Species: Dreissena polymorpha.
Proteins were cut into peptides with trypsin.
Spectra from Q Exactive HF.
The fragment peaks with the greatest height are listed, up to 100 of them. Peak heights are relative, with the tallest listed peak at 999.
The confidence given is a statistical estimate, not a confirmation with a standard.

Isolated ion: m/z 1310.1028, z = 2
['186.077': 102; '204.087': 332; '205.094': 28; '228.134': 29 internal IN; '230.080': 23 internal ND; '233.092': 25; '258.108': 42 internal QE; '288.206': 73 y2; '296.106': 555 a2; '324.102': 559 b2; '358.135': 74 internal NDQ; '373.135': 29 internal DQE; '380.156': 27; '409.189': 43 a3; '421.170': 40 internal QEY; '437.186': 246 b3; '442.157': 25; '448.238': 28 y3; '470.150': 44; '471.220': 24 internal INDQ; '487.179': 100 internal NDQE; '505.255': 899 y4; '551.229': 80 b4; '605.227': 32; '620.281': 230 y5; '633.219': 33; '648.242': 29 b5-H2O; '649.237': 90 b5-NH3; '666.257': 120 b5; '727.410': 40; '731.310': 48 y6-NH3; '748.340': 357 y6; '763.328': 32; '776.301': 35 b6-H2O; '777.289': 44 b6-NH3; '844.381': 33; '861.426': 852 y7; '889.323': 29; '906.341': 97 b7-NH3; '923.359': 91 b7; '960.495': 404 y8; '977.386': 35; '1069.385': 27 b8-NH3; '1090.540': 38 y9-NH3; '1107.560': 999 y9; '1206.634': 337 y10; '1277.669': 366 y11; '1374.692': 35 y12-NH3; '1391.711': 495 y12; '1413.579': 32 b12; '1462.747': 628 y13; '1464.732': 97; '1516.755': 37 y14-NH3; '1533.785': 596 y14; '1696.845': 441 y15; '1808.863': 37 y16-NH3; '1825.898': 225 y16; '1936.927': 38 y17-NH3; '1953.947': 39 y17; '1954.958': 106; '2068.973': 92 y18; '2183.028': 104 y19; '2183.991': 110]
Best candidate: C(+57.02)YINDQEYAANAVFVLQDGC(+57.02)LR [99%]
PTMs: carbamidomethylation on C1 and carbamidomethylation on C20 | Molecular formula: C113H171N31O37S2 | Calculated monoisotopic mass: 2618.1894 Da | Mass error: +0.6 ppm | Intensity explained: 90% | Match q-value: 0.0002 | Taxon: Dreissena polymorpha | Stretches of unproven order: C1-Y2, L21-R22